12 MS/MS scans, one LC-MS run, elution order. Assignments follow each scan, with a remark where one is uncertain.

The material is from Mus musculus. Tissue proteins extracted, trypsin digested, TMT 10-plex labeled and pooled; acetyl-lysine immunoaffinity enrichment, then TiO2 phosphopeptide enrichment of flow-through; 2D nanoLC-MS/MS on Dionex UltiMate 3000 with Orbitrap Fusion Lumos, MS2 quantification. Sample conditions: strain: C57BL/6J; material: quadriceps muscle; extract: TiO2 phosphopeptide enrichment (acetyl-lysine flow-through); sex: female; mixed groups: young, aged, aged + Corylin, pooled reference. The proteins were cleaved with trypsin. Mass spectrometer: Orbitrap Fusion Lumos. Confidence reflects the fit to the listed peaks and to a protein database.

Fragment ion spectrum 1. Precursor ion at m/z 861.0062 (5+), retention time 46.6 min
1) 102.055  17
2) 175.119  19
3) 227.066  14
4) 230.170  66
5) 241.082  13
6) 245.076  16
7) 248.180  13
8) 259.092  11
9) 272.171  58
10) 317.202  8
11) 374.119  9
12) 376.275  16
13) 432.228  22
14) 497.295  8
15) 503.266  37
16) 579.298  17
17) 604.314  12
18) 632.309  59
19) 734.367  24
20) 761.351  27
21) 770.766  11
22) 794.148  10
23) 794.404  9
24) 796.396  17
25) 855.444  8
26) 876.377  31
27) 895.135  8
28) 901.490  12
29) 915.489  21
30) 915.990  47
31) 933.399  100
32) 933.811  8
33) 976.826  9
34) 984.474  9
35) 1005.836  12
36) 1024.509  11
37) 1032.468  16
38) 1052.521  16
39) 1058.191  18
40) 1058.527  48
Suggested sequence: (tmt)-SDAEEDGVTGSQDEEDSK(tmt)PK(tmt)AEEDEILN(deam)RS(ph)PR
Assignment confidence: low, 55%
Alternative assignments: (tmt)-SDAEEDGVTGSQDEEDSK(tmt)PK(tmt)AEEDEILNRS(ph)PR at M+1 (very low, 25%); (tmt)-SDAEEDGVTGSQ(deam)DEEDSK(tmt)PK(tmt)AEEDEILNRS(ph)PR (very low, 10%)
A deamidated peptide is hard to tell from a heavier isotope of the unmodified one.
Annotated peaks, assuming the first:
933.399	b7
230.170	cleaved tag
632.309	b4
272.171	y2
503.266	b3
876.377	b6
761.351	b5
432.228	b2
175.119	y1
102.055	imm E
1032.468	b8
245.076	internal ED
227.066	internal ED-H2O
241.082	internal EE-H2O
604.314	a4
259.092	internal EE
374.119	internal EED
497.295	y4-H3PO4
317.202	b1

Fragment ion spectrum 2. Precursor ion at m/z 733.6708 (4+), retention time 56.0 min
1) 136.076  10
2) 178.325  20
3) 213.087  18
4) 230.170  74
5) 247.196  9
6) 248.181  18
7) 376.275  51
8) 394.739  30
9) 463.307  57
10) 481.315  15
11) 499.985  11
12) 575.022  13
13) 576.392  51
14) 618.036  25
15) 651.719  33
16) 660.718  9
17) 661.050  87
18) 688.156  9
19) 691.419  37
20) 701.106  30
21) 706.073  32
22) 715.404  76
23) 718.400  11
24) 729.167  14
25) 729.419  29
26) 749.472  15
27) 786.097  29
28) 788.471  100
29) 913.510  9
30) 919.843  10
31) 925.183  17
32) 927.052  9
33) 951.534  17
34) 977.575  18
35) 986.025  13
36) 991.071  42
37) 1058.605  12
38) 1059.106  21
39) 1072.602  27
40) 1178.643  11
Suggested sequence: none found

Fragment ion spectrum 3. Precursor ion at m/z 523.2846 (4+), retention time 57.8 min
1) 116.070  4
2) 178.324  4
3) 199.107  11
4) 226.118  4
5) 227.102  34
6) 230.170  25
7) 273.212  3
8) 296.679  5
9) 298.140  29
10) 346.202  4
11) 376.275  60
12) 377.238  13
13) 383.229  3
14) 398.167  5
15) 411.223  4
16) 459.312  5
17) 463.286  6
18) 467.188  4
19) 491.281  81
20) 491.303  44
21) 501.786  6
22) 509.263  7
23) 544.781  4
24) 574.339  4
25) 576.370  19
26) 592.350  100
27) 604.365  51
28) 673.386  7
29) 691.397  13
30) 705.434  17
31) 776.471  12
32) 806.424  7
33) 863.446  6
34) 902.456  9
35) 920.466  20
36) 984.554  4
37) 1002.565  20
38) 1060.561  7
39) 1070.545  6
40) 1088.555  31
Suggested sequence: (tmt)-FNISN(deam)GGPAPEAITDK(tmt)
Assignment confidence: high, 99%
Calculated monoisotopic mass: 2089.1097 Da
Annotated peaks:
592.350	y3
491.281	b2
376.275	y1
604.365	b3
491.303	y2
227.102	internal PE
1088.555	b9
298.140	internal APE
230.170	cleaved tag
920.466	b7
1002.565	y7
576.370	a3
705.434	y4
691.397	b4
377.238	b1
776.471	y5
199.107	internal PE-CO
902.456	b7-H2O
806.424	b5
673.386	b4-H2O
1060.561	a9
463.286	a2
501.786	y7++
1070.545	b9-H2O
863.446	b6
296.679	y3++
574.339	y3-H2O
984.554	y7-H2O
226.118	internal GPA
411.223	internal PEAI

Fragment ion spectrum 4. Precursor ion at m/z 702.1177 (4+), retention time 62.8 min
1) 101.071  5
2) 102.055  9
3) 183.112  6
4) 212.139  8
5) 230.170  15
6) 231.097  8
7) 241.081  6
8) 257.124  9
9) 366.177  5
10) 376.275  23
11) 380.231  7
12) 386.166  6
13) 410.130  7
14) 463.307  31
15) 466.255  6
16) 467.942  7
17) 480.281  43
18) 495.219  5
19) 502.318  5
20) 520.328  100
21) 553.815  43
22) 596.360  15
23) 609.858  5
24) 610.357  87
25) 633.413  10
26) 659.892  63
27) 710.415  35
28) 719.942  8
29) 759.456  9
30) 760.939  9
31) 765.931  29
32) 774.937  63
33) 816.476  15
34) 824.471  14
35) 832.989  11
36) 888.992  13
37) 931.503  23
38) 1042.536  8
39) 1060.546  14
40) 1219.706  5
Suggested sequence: (tmt)-EK(tmt)GADFLVTEVEN(deam)GGS(ph)LGSK(tmt)
Assignment confidence: fairly high, 90%
Calculated monoisotopic mass: 2804.4454 Da
Annotated peaks:
520.328	y3
610.357	b7++
659.892	b8++
774.937	b10++
553.815	b6++
480.281	b5++
710.415	b9++
463.307	y2
765.931	b10-H2O++
931.503	y8-H3PO4
376.275	y1
230.170	cleaved tag
816.476	y7-H3PO4
1060.546	y9-H3PO4
824.471	b11++
888.992	b12++
633.413	y4
102.055	imm E
759.456	y6-H3PO4
231.097	internal TE
380.231	y6-H3PO4++
466.255	y8-H3PO4++
1219.706	b7
502.318	y3-H2O

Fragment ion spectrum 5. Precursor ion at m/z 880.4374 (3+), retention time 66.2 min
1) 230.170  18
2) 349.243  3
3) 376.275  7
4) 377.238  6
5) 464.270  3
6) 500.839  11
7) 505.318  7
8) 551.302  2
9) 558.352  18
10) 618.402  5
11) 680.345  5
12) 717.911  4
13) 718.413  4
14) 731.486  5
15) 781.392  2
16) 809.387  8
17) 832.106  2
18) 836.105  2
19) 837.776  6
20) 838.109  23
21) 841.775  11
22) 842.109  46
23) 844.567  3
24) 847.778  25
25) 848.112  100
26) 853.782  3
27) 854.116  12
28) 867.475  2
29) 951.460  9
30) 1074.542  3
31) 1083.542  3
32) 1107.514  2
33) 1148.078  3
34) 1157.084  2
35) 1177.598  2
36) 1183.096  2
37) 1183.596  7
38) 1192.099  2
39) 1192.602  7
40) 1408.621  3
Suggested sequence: (tmt)-FSSQ(deam)EAAS(ph)SFGDDRLLIEK(tmt)
Assignment confidence: fairly high, 90%
Calculated monoisotopic mass: 2638.2933 Da
Annotated peaks:
847.778	prec-H3PO4+++
558.352	y7++
230.170	cleaved tag
500.839	y6++
951.460	b7
809.387	b5
376.275	y1
505.318	y2
377.238	b1
618.402	y3
731.486	y4
680.345	b4
718.413	y10++ M+1
717.911	y10++
844.567	y5
464.270	b2
349.243	a1
551.302	b3
1107.514	b9-H3PO4
781.392	a5

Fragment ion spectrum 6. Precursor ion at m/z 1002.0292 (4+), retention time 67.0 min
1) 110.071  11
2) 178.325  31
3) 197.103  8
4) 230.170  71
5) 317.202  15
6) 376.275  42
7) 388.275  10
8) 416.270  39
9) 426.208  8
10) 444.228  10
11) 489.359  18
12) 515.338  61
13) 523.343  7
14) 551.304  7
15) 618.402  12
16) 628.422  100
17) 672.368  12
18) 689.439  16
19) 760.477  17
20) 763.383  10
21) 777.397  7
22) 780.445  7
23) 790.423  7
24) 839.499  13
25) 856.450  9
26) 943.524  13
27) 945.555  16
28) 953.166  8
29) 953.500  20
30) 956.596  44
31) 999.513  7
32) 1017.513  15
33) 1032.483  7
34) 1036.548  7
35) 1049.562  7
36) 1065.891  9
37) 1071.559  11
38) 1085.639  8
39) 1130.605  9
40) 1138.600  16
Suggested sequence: (tmt)-SVVLMSHLGRPDGVPMPDK(tmt)Y(ph)SLEPVAAELK(tmt) at M+2
Assignment confidence: medium, 70%
Alternative assignments: (tmt)-SVVLMSHLGRPDGVPMPDK(tmt)YS(ph)LEPVAAELK(tmt) at M+2 (very low, 15%); (tmt)-SVVLMS(ph)HLGRPDGVPMPDK(tmt)YSLEPVAAELK(tmt) at M+2 (very low, 5%)
The fragments leave the site open.
Annotated peaks, assuming the first:
628.422	b4
230.170	cleaved tag
515.338	b3
956.596	y7
376.275	y1
416.270	b2
489.359	y2
760.477	y5
689.439	y4
317.202	b1
943.524	y12++
618.402	y3
110.071	imm H
388.275	a2
426.208	internal GRPD
1085.639	y8
1049.562	y14++

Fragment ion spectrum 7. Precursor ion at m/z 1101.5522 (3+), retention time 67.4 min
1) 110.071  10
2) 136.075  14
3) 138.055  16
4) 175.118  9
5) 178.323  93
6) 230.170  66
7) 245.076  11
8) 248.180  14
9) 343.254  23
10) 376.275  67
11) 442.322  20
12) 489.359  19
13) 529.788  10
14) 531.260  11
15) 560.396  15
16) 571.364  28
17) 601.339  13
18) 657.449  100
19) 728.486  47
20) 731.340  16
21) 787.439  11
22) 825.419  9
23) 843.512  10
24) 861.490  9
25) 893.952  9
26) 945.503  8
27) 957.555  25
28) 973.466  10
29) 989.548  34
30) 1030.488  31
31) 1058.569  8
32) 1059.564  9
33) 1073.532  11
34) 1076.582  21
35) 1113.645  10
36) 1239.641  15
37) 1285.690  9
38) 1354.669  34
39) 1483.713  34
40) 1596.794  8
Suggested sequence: (tmt)-IVENLQS(ph)FNEITAM(ox)TGDGVNDAPALK(tmt) at M+1
Assignment confidence: high, 99%
Calculated monoisotopic mass: 3300.6355 Da
Annotated peaks:
657.449	y4
376.275	y1
230.170	cleaved tag
728.486	y5
1483.713	b10
1354.669	b9
571.364	b3
957.555	y7
343.254	b1
442.322	b2
489.359	y2
560.396	y3
843.512	y6
1113.645	y9
1285.690	y11
1596.794	b11

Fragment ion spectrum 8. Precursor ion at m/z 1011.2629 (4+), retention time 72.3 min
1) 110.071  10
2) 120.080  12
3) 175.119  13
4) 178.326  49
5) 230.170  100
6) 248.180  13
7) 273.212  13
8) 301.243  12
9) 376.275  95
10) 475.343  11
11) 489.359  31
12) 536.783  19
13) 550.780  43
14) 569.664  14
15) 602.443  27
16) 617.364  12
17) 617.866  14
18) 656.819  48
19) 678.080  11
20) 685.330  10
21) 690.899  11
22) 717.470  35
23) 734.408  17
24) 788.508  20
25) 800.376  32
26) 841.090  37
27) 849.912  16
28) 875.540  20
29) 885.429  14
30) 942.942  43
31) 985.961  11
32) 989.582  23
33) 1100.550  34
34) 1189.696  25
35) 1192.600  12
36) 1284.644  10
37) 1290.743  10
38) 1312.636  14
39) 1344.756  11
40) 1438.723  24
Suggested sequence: (tmt)-QREEQAEPDGTEVADK(tmt)AAYLQC(mmts)LNSADLLK(tmt) at M+3
Assignment confidence: low, 60%
Alternative assignments: (tmt)-QREEQAEPDGTEVADK(tmt)AAYLQ(deam)C(mmts)LNSADLLK(tmt) at M+2 (very low, 25%)
A deamidated peptide is hard to tell from a heavier isotope of the unmodified one.
Annotated peaks, assuming the first:
230.170	cleaved tag
376.275	y1
656.819	b9++
550.780	b7++
942.942	b15++
717.470	y4
1100.550	b7
800.376	b12++
489.359	y2
602.443	y3
989.582	y7
875.540	y6
788.508	y5
849.912	b13++
885.429	b14++
1312.636	b9
1192.600	b18++
685.330	b10++
1284.644	a9

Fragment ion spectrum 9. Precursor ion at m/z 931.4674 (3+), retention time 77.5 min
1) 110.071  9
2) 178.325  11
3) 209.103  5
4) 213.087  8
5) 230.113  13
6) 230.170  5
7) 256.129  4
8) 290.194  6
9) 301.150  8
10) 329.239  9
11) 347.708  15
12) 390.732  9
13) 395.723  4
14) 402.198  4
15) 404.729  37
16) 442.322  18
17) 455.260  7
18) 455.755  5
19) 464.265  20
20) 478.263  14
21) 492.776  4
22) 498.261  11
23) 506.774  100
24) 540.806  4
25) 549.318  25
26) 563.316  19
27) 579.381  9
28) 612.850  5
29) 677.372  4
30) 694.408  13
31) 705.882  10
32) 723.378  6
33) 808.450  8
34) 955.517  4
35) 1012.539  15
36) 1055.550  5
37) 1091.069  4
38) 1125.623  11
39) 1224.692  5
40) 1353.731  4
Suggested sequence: (tmt)-VIHDNFGIVEGLM(ox)TTVHAITAT(ph)Q
Assignment confidence: fairly high, 95%
Calculated monoisotopic mass: 2791.3819 Da
Specificity: one end was not made by the enzyme
Annotated peaks:
506.774	b7++
404.729	b5++
563.316	b8++
442.322	b2
1012.539	b7
347.708	b4++
478.263	b6++
694.408	b4
230.113	y2-H3PO4
1125.623	b8
498.261	b7-NH3++
705.882	b11++
329.239	b1
579.381	b3
110.071	imm H
808.450	b5
301.150	y3-H3PO4
723.378	y7-H3PO4
290.194	b3++
209.103	internal HA
612.850	b9++
1224.692	b9
230.170	cleaved tag
395.723	b5-H2O++
955.517	b6
402.198	y4-H3PO4
1353.731	b10
677.372	b10++

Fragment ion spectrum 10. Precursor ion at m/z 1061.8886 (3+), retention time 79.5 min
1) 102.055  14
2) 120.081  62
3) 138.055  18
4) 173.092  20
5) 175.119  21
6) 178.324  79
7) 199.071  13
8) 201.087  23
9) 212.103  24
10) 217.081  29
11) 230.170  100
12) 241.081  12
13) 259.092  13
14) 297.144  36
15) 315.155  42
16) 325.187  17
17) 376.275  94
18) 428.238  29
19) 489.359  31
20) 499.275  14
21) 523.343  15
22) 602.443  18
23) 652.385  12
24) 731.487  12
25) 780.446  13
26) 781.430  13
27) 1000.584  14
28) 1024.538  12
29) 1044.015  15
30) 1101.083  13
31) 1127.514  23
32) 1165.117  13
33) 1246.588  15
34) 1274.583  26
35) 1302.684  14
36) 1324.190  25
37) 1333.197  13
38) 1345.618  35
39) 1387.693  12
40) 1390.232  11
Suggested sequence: (tmt)-DAT(-h2o)NVGDEGGFAPNILENNEALELLK(tmt)
Assignment confidence: very low, 20%
Alternative assignments: (tmt)-D(-h2o)ATNVGDEGGFAPNILENNEALELLK(tmt) (very low, 15%)
The fragments leave the site open.
Annotated peaks, assuming the first:
230.170	cleaved tag
376.275	y1
120.081	imm F
1345.618	b12
489.359	y2
1274.583	b11
1127.514	b10
602.443	y3
325.187	internal PNI
1246.588	a11
499.275	b3
102.055	imm E
731.487	y4

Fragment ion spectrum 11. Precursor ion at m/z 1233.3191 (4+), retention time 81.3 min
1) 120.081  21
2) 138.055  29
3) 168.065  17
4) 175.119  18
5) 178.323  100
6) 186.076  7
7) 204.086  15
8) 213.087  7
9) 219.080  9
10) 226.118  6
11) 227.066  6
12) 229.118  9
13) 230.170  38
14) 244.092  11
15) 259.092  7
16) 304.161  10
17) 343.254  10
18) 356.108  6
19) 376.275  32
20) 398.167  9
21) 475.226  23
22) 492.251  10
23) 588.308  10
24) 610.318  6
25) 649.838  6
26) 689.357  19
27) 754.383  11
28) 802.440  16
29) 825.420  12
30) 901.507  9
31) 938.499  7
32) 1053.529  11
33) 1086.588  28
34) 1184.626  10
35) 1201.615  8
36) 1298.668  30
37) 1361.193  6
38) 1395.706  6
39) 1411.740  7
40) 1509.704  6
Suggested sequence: no reliable match

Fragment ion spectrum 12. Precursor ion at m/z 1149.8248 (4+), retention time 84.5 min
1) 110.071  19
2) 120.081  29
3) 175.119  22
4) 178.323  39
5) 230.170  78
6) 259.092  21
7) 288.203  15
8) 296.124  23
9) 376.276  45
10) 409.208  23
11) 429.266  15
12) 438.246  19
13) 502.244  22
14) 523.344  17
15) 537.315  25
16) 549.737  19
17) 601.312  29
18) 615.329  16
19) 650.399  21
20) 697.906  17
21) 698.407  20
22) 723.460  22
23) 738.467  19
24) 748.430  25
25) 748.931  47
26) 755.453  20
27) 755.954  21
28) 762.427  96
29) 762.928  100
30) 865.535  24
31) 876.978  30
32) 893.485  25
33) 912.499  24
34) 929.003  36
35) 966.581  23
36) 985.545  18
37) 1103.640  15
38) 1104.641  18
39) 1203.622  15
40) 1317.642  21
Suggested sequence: (tmt)-SGSAADT(ph)QAVADAVTYQLGFHSIELNEPPLVHTAASLFK(tmt) at M+2
Assignment confidence: very low, 30%
Alternative assignments: (tmt)-SGS(ph)AADTQAVADAVTYQLGFHSIELNEPPLVHTAASLFK(tmt) at M+2 (very low, 15%); (tmt)-S(ph)GSAADTQAVADAVTYQLGFHSIELN(deam)EPPLVHTAASLFK(tmt) at M+1 (very low, 10%); (tmt)-S(ph)GSAADTQAVADAVTYQLGFHSIELNEPPLVHTAASLFK(tmt) at M+2 (very low, 5%)
Annotated peaks, assuming the first:
230.170	cleaved tag
376.276	y1
120.081	imm F
865.535	y6
966.581	y7
723.460	y4
755.954	y12++ M+1
698.407	y11-NH3++
755.453	y12++
110.071	imm H
1104.641	y8 M+1
523.344	y2
1103.640	y8